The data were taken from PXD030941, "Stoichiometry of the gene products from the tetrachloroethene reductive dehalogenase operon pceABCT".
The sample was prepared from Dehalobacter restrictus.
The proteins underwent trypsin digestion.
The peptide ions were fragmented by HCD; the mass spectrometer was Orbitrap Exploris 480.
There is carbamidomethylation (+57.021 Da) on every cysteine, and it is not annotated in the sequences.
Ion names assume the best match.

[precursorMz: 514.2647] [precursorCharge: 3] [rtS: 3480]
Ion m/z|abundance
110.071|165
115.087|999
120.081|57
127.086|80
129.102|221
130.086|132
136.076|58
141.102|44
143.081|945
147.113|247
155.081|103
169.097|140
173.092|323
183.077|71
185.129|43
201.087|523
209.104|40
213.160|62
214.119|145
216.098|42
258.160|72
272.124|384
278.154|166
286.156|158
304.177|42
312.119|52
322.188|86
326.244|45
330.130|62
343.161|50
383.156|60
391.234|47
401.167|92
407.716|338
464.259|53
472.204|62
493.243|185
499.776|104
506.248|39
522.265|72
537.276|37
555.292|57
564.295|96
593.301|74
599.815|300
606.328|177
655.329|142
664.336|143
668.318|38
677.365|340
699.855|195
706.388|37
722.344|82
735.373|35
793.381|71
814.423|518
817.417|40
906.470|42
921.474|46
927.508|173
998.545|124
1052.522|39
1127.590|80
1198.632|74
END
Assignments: y1 +K (147.113), y2 +M (278.154), y4 +SQ (493.243), y5 +L (606.328), y6 +A (677.365), y7 +H (814.423), y7++ (407.716), y8 +L (927.508), y8++ (464.259), y9 +A (998.545), y9++ (499.776), y10 +E (1127.590), y10++ (564.295), y11 +A (1198.632), y11++ (599.815), y12++ +E (664.336), y13++ +A (699.855), y14++ +A (735.373), b2 +AA (143.081), b3 +A (214.119), b4 +E (343.161), y1-H2O (129.102), y1-NH3 (130.086), y10-H2O++ (555.292), y12-H2O++ (655.329), a2 (115.087), internal-AE-CO (173.092), internal-AE-H2O (183.077), internal-AL (185.129), internal-AE (201.087), internal-HA (209.104), internal-SQ (216.098), internal-AAE (272.124), internal-EAE-H2O (312.119), internal-ALH (322.188), internal-EAE (330.130), internal-AEAE (401.167), imm H (110.071)
Proposed peptide: AAAEAEALHALSQMK
Confidence: 0.99
Modified residues: none; Elemental formula: C65H109N19O22S; Calculated monoisotopic mass: 1539.7715 Da; Mass error: +0.5 ppm; Matched intensity: 83%; Species: Dehalobacter restrictus; Order not shown by the fragments: S12-Q13